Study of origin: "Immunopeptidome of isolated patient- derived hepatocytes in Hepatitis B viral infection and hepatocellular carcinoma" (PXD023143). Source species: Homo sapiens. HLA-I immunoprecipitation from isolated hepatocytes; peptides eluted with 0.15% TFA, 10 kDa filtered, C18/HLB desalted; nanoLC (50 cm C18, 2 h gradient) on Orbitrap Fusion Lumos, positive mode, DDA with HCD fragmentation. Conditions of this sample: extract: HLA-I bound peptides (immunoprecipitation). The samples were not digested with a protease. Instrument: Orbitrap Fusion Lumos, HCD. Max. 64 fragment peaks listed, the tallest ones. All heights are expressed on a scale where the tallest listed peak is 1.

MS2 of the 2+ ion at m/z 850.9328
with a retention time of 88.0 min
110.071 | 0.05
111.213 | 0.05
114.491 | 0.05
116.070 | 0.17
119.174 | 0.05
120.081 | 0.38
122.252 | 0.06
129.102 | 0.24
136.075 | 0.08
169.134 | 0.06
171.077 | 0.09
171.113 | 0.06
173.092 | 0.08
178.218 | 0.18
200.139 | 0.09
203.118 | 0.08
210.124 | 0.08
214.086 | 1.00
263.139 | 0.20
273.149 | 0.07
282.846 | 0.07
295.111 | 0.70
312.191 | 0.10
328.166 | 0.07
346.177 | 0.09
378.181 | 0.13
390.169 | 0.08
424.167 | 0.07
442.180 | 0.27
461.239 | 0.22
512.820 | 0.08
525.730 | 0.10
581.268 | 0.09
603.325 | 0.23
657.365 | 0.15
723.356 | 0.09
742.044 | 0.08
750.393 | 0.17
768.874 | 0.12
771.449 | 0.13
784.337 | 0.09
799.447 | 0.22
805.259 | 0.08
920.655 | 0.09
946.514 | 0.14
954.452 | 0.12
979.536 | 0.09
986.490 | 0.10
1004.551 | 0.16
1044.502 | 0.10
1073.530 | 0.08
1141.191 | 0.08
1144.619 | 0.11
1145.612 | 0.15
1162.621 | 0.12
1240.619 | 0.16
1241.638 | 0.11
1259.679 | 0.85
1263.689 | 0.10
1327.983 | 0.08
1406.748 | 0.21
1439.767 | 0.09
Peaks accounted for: 110.071 (imm. H); 116.070 (y1); 120.081 (imm. F); 263.139 (y2); 295.111 (b2); 312.191 (int(TPL)); 346.177 (y3-H2O); 378.181 (b3-CH4SO); 424.167 (b3-H2O); 442.180 (b3); 461.239 (y4); 603.325 (int(PGTPLH)); 657.365 (y6); 1004.551 (y9); 1044.502 (b9); 1144.619 (y11-H2O); 1145.612 (y11-H2O iso1); 1162.621 (y11); 1240.619 (b11); 1259.679 (y12); 1406.748 (y13)
Proposed peptides:
- FM[Oxidation]FPGTPLHPVPTFP - 99%
PTMs: oxidation on M2; Calculated monoisotopic mass: 1699.8432 Da; Mass error: +4.6 ppm; Bond coverage: 8 of 14; Protein: Muscleblind-like protein 2 (MBNL2, Q5VZF2); Organism: Homo sapiens; Measured neutral mass: 1699.851 Da